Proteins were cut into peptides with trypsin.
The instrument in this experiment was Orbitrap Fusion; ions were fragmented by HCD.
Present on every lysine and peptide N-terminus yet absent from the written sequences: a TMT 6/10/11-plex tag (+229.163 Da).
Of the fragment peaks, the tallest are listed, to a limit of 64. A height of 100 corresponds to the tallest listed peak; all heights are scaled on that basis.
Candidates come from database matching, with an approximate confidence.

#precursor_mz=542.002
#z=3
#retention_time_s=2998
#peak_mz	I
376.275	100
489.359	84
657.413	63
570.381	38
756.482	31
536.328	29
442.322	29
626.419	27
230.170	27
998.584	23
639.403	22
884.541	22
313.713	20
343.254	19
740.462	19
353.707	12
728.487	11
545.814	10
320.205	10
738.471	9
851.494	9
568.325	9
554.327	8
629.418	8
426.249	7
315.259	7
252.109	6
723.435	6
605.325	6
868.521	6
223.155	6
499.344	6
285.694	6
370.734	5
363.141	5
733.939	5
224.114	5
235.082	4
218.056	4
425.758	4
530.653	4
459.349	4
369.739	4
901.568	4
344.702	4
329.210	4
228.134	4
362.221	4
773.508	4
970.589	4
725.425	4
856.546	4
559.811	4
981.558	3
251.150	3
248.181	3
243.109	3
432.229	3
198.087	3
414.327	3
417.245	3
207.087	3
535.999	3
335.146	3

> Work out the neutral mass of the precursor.
It comes to 1622.984 Da, via (m/z − 1.00728) × 3.

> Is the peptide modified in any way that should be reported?
No, nothing to report.

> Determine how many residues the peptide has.
The peptide is 10 residues long.

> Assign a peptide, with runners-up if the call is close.
1. LVQSVQNHIK - 0.99

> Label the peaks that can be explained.
223.16 [internal HI-CO]; 224.11 [internal NH-CO]; 228.13 [internal VQ]; 230.17 [cleaved tag]; 243.11 [internal QN]; 251.15 [internal HI]; 252.11 [internal NH]; 313.71 [y3 2+]; 315.26 [a1]; 343.25 [b1]; 362.22 [y4-NH3 2+]; 370.73 [y4 2+]; 376.28 [y1]; 414.33 [a2]; 426.25 [y5-NH3 2+]; 442.32 [b2]; 489.36 [y2]; 536.00 [prec-H2O 3+]; 536.33 [prec-NH3 3+]; 559.81 [b8-NH3 2+]; 568.33 [b8 2+]; 570.38 [b3]; 626.42 [y3]; 629.42 [a4]; 639.40 [b4-H2O]; 657.41 [b4]; 723.44 [y4-NH3]; 728.49 [a5]; 738.47 [b5-H2O]; 740.46 [y4]; 756.48 [b5]; 851.49 [y5-NH3]; 856.55 [a6]; 868.52 [y5]; 884.54 [b6]; 970.59 [a7]; 981.56 [b7-NH3]; 998.58 [b7]

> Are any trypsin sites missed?
Zero missed sites.

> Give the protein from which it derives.
Thioredoxin reductase 1, mitochondrial (Trxr1, P91938), residues 204 to 213.

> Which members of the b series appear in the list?
b1, b2, b3, b4, b5, b6, b7 and b8.

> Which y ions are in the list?
y1, y2, y3, y4 and y5.